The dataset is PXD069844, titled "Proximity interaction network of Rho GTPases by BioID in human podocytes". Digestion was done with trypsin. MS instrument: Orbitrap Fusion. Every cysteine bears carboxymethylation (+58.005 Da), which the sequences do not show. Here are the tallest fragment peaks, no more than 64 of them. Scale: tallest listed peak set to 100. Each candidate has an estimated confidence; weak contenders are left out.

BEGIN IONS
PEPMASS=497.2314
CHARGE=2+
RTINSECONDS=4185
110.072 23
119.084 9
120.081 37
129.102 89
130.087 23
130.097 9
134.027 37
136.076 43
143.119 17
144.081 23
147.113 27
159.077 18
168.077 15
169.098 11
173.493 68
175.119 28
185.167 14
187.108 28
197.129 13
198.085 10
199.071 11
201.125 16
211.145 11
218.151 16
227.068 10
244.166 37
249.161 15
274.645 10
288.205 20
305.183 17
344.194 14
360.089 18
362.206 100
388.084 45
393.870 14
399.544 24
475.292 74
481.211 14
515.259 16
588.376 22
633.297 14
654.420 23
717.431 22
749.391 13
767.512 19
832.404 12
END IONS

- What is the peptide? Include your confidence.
  EDCLLGSAK (high, 99%)

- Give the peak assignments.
  129.102  y1-H2O+
130.087  y1-NH3+
147.113  y1+
201.125  y2-NH3+
218.151  y2+
227.068  b2-H2O+
305.183  y3+
344.194  y4-H2O+
362.206  y4+
388.084  b3-H2O+
475.292  y5+
588.376  y6+
749.391  y7+